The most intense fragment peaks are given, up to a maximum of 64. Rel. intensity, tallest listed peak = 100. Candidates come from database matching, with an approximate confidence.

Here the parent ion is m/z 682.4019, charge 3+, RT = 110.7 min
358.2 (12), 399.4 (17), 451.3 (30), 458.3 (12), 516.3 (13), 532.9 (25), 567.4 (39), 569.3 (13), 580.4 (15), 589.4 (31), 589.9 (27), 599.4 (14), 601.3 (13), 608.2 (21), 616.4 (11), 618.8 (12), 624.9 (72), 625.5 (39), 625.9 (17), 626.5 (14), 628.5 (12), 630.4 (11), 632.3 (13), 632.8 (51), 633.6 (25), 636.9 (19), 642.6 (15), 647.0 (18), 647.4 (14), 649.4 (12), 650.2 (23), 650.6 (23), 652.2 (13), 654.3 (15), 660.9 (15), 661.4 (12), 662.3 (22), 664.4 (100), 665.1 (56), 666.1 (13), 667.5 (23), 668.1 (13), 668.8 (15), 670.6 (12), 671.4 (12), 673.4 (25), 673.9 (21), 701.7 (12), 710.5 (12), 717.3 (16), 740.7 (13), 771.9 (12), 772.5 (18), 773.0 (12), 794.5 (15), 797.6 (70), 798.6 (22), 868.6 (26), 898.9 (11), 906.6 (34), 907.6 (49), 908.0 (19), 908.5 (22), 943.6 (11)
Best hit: [+304.2071]-ILGTPDYLAPELLLGR
Match probability: 90%
Modifications: a TMTpro tag on the N-terminus | Molecular formula: C89[13C]7H158N20[15N]2O26 | Bond coverage: 6 of 15 | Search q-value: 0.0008 | Protein: Serine/threonine-protein kinase greatwall (MASTL, Q96GX5) | Protein positions: 738-753 | Species: Homo sapiens | Measured neutral mass: 2044.184 Da | Order taken from the database: I1-P5, D6-L8, E11-L12, G15-R16
What each peak is:
358.2 12 n/a
399.4 17 n/a
451.3 30 n/a
458.3 12 y4+
516.3 13 n/a
532.9 25 n/a
567.4 39 n/a
569.3 13 n/a
580.4 15 n/a
589.4 31 b8++
589.9 27 n/a
599.4 14 n/a
601.3 13 n/a
608.2 21 n/a
616.4 11 n/a
618.8 12 n/a
624.9 72 b9++
625.5 39 n/a
625.9 17 n/a
626.5 14 n/a
628.5 12 n/a
630.4 11 y11++
632.3 13 n/a
632.8 51 n/a
633.6 25 n/a
636.9 19 n/a
642.6 15 n/a
647.0 18 n/a
647.4 14 n/a
649.4 12 n/a
650.2 23 n/a
650.6 23 n/a
652.2 13 n/a
654.3 15 n/a
660.9 15 n/a
661.4 12 n/a
662.3 22 n/a
664.4 100 b10-H2O++
665.1 56 n/a
666.1 13 n/a
667.5 23 n/a
668.1 13 n/a
668.8 15 n/a
670.6 12 n/a
671.4 12 b4-H2O+
673.4 25 b10++
673.9 21 n/a
701.7 12 n/a
710.5 12 n/a
717.3 16 n/a
740.7 13 n/a
771.9 12 n/a
772.5 18 n/a
773.0 12 n/a
794.5 15 b12++
797.6 70 y7+
798.6 22 y7+ M+1
868.6 26 y8+
898.9 11 n/a
906.6 34 n/a
907.6 49 b14++
908.0 19 n/a
908.5 22 n/a
943.6 11 n/a

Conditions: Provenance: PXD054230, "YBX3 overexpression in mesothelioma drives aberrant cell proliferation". Sample: Homo sapiens. Conditions of this sample: material: cultured cells; extract: OOPS interface (RNA-bound proteins); mixed conditions: mesothelioma patient-derived cell lines 7T, 8T, 13T and healthy primary control cells. Digested with trypsin. Fragment spectra were generated by CID and measured on Orbitrap Fusion Lumos. Expect fragment mass errors of up to 0.5 m/z.